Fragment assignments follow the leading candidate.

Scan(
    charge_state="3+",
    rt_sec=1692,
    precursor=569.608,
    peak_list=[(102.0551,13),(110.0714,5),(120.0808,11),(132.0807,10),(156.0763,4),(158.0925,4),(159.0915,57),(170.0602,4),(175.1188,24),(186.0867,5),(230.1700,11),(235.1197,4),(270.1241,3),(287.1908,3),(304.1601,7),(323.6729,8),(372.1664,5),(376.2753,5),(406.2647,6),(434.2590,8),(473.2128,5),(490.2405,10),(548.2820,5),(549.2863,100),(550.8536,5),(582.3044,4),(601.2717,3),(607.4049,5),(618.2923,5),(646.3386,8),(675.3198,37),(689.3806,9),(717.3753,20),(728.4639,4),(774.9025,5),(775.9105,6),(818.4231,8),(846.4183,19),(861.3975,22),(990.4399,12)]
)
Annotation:
175.1188	y1
304.1601	y2
490.2405	y3
618.2923	y4
675.3198	y5
861.3975	y6
990.4399	y7
287.1908	b1
434.2590	b2
549.2863	b3
646.3386	b4
717.3753	b5
846.4183	b6
158.0925	y1-NH3
473.2128	y3-NH3
601.2717	y4-NH3
406.2647	a2
689.3806	a5
818.4231	a6
186.0867	GQ internal
372.1664	WGQ internal
102.0551	imm E
120.0808	imm F
159.0915	imm W
230.1700	intact tag
Rank 1: [TMT6plex]-GFDPAEWGQWER (confident)
Calculated monoisotopic mass: 1705.8052 Da
Share of listed intensity explained: 84%
Observed mass: 1705.802 Da

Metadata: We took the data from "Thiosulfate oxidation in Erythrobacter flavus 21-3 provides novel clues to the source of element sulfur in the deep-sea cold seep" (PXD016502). The sample comes from Qipengyuania flava. Conditions of this sample: strain: 21-3; genome: CP032228; material: cells; genotype: wild type; medium: 2216E marine broth in artificial seawater. Digest: trypsin. Instrument = Q Exactive Plus; fragmentation = HCD.